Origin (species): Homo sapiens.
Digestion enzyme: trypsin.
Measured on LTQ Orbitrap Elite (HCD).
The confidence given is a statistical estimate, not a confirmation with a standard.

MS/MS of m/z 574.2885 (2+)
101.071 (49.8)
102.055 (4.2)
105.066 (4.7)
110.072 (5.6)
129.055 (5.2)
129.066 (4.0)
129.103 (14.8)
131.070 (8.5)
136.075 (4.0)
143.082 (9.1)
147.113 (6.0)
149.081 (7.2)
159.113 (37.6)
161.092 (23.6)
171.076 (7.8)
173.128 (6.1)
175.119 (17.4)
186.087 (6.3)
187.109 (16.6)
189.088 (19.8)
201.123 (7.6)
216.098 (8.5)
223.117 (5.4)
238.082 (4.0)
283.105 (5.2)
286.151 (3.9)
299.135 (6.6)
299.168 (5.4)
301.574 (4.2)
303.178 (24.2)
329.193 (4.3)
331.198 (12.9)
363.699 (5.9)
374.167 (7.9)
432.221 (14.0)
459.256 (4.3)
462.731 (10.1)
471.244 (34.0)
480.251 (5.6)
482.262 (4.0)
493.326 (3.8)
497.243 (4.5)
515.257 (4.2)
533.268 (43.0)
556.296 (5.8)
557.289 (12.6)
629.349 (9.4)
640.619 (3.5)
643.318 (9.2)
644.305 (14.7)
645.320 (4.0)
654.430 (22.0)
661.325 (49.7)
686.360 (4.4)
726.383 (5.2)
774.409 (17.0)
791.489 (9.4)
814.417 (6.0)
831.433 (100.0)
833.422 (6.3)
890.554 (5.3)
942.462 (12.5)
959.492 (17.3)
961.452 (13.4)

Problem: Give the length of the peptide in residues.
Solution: The peptide is 10 residues long.

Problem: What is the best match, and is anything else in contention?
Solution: TSQGLETQQR
Probability: 0.99

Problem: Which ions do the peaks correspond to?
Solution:
- 101.071: immonium Q
- 102.055: immonium E
- 161.092: a2
- 171.076: b2-H2O
- 175.119: y1
- 186.087: int QG
- 189.088: b2
- 216.098: int SQ
- 286.151: y2-NH3
- 299.135: b3-H2O
- 303.178: y2
- 374.167: b4
- 471.244: y8-H2O^2
- 480.251: y8^2
- 515.257: y4-NH3
- 643.318: y5-H2O
- 644.305: y5-NH3
- 661.325: y5
- 774.409: y6
- 831.433: y7
- 942.462: y8-NH3
- 959.492: y8

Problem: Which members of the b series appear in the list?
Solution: b2 and b4.

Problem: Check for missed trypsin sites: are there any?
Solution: No missed sites.

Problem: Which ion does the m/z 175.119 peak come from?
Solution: m/z 175.119 is due to y1, that is, the last residue (R), charge 1+.

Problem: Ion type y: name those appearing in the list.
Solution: y1, y2, y5, y6, y7 and y8.